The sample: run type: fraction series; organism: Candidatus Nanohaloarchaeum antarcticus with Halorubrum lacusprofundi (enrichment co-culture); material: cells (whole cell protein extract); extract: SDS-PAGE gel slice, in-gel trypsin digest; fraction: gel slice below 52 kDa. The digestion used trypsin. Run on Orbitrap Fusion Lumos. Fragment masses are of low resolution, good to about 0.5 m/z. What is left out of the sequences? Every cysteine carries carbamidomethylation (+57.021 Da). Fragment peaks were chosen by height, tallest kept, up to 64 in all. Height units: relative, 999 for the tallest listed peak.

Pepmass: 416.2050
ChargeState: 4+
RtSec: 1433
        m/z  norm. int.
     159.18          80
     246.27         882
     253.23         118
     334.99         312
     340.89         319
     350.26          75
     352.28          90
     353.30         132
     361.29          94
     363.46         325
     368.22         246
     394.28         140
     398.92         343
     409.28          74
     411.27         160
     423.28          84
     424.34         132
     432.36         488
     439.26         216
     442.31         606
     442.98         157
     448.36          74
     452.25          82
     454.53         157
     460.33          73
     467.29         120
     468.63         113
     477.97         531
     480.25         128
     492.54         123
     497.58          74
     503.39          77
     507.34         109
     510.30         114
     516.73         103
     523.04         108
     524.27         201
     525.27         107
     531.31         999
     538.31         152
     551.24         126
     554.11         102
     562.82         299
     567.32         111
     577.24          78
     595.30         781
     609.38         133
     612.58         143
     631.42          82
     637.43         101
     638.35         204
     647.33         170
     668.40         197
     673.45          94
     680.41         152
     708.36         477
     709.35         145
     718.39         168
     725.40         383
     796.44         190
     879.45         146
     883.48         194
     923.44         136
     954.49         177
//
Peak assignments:
- 246.27: y2
- 361.29: y3
- 432.36: y4
- 531.31: y5
- 668.40: y6
- 334.99: y6²⁺
- 725.40: y7
- 363.46: y7²⁺
- 796.44: y8
- 398.92: y8²⁺
- 883.48: y9
- 442.31: y9²⁺
- 954.49: y10
- 477.97: y10²⁺
- 637.43: b6
- 708.36: b7
- 497.58: b11²⁺
- 460.33: b10-H2O²⁺
- 680.41: a7
- 709.35: b7 iso1
Sequences that fit:
1) IDDHVGAASAGHVADAR (prob. 99%)
Modifications: none
Calculated mass: 1660.7917 Da
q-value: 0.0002
Measured neutral mass: 1660.791 Da
Order not shown by the fragments: I1-G6, A16-R17